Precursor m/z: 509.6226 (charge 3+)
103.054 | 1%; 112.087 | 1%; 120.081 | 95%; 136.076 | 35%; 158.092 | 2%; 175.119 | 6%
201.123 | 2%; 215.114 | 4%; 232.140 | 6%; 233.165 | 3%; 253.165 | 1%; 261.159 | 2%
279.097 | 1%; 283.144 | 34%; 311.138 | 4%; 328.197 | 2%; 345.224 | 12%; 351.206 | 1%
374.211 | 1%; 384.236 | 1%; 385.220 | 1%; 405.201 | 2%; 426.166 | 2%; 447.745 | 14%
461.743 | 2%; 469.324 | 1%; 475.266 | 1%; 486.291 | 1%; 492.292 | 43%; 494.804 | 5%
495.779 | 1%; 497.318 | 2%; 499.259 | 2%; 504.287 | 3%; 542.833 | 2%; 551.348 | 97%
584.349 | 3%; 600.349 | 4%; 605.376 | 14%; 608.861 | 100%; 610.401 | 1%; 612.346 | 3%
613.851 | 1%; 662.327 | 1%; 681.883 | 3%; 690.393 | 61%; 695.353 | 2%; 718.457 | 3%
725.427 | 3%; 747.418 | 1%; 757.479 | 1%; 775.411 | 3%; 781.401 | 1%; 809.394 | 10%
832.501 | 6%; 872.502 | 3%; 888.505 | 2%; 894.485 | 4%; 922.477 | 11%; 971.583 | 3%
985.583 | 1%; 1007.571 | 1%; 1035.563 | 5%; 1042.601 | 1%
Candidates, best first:
1. FYDIRNLLFLGR [high, 99%]
Modifications: none; Chemical formula: C73H111N19O17; Backbone bonds with an ion: 11 of 11; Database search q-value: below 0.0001; Order not fixed by the main ion series: none
Ion assignments: 175.119 [y1], 232.140 [y2], 345.224 [y3], 492.292 [y4], 605.376 [y5], 718.457 [y6], 832.501 [y7], 494.804 [y8 2+], 551.348 [y9 2+], 608.861 [y10 2+], 690.393 [y11 2+], 311.138 [b2], 426.166 [b3], 695.353 [b5], 809.394 [b6], 405.201 [b6 2+], 922.477 [b7], 461.743 [b7 2+], 1035.563 [b8], 158.092 [y1-NH3], 215.114 [y2-NH3], 328.197 [y3-NH3], 475.266 [y4-NH3], 971.583 [y8-NH3], 486.291 [y8-NH3 2+], 542.833 [y9-NH3 2+], 600.349 [y10-NH3 2+], 681.883 [y11-NH3 2+], 283.144 [a2], 781.401 [a6], 894.485 [a7], 1007.571 [a8], 233.165 [int. LF-CO], 261.159 [int. LF], 279.097 [int. YD], 384.236 [int. IRN], 385.220 [int. DIR], 497.318 [int. IRNL], 499.259 [int. DIRN], 112.087 [Imm-R-NH3], 120.081 [Imm-F], 136.076 [Imm-Y]

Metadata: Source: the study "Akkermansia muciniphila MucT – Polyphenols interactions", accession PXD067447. organism=Akkermansia muciniphila ATCC BAA-835. Recorded for this sample: strain: MucT (ATCC BAA-835); material: cells; medium: basal medium; treatment: vehicle control; time: 12 h. Peptides were produced with trypsin as the protease. Fragmentation by HCD; spectra measured on Orbitrap Exploris 480.